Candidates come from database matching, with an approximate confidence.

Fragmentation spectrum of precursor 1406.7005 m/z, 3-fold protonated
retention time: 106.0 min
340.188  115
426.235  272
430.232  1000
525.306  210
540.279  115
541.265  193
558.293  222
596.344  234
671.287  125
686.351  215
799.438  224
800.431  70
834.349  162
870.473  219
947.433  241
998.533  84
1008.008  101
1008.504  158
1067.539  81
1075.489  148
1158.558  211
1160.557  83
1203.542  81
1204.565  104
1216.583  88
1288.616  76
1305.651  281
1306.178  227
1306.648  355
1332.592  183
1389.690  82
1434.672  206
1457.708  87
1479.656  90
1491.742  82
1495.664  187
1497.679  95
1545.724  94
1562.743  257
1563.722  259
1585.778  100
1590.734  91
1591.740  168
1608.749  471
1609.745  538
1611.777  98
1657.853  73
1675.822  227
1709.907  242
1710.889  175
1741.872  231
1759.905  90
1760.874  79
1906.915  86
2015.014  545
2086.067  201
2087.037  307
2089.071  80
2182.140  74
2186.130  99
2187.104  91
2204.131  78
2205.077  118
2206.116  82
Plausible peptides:
- GPEC(cam)VQYLQQEYLPSLQVAPEIIQEFC(cam)QALQQPDAK 99%
Mods: carbamidomethylation on C4 and carbamidomethylation on C27
Elemental formula: C187H289N47O60S2
Monoisotopic mass: 4217.0449 Da
Bonds covered: 21 of 35
Source protein: Exportin-T (XPOT, O43592)
Order not shown by the fragments: G1-Q6, P14-V18, P20-I22, P33-K36
What each peak is: 430.232 -> y4, 2015.014 -> y17, 1609.745 -> b13+i, 1608.749 -> b13, 1306.648 -> y11+i, 1305.651 -> y11, 426.235 -> PSLQ internal, 1562.743 -> y13, 947.433 -> b8, 596.344 -> PSLQVA internal, 1675.822 -> y14, 799.438 -> y7, 558.293 -> y5, 870.473 -> y8, 686.351 -> y6, 1158.558 -> y10, 525.306 -> PSLQV internal, 1434.672 -> y12, 2086.067 -> y18, 541.265 -> y5-NH3, 1495.664 -> b12, 1332.592 -> b11, 1591.740 -> b13-NH3, 834.349 -> b7, 1008.504 -> y17^2+i, 1075.489 -> b9, 671.287 -> b6, 340.188 -> PEI internal, 540.279 -> y5-H2O, 1008.008 -> y17^2, 1545.724 -> y13-NH3, 1590.734 -> b13-H2O, 998.533 -> y9, 1203.542 -> b10, 1288.616 -> y11-NH3

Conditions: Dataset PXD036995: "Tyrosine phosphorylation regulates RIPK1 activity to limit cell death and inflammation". The sample comes from Homo sapiens. The study asks how tyrosine phosphorylation of RIPK1 regulates TNF-induced cell death and inflammation. For the proteomics part, Flag-tagged human RIPK1 was overexpressed in HEK293T cells and immunoprecipitated to identify associated proteins, including candidate kinases, by LC-MS/MS of excised gel bands. Sample details: strain: HEK293T; material: cells; genotype: overexpression of Flag-tagged human RIPK1; treatment: anti-Flag pull-down of Flag-RIPK1; extract: anti-Flag immunoprecipitate, in-gel tryptic digest. The proteins were cleaved with trypsin. Which instrument and fragmentation? Orbitrap Fusion and HCD.